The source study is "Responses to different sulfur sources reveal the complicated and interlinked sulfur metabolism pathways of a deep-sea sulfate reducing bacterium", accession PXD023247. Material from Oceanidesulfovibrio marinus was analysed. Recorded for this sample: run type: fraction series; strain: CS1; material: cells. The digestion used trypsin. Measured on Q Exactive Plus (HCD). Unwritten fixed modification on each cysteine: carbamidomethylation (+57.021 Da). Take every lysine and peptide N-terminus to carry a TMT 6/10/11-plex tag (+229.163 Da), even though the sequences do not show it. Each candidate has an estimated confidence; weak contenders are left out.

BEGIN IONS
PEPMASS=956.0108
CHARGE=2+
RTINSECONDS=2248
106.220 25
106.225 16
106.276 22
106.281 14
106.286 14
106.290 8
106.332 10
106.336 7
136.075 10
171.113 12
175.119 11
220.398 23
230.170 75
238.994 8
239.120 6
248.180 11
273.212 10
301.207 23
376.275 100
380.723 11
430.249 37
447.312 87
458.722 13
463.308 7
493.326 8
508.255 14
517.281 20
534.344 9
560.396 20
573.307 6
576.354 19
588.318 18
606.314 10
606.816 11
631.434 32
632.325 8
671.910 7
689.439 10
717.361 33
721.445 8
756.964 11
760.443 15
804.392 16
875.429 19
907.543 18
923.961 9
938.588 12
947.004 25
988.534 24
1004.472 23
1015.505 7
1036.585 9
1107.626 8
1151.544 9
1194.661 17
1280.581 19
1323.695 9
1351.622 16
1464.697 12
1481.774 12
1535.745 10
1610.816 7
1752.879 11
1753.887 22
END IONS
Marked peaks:
* 376.275 = y1 +K
* 447.312 = y2 +A
* 560.396 = y3 +L
* 631.434 = y4 +A
* 907.543 = y6 +FQ[Deamidated]
* 1036.585 = y7 +E
* 1107.626 = y8 +A
* 1194.661 = y9 +S
* 1323.695 = y10 +E
* 1481.774 = y12 +SA
* 1610.816 = y13 +E
* 301.207 = b1 +A
* 430.249 = b2 +E
* 517.281 = b3 +S
* 588.318 = b4 +A
* 717.361 = b5 +E
* 804.392 = b6 +S
* 875.429 = b7 +A
* 1004.472 = b8 +E
* 1151.544 = b9 +F
* 1280.581 = b10 +Q[Deamidated]
* 1351.622 = b11 +A
* 1464.697 = b12 +L
* 1535.745 = b13 +A
* 273.212 = a1
* 947.004 = parent-H2O^2+
* 230.170 = cleaved tag
Likeliest peptide: AESAESAEFQ[Deamidated]ALAK 99%
Mods: deamidation on Q10; Chemical formula: C78[13C]8H137N17[15N]2O29; Theoretical neutral mass: 1910.0039 Da; Error: +1.7 ppm; Intensity explained: 60%; Bonds covered: 13 of 13; Species: Oceanidesulfovibrio marinus; Observed mass: 1910.007 Da; Residues whose order the peaks leave open: none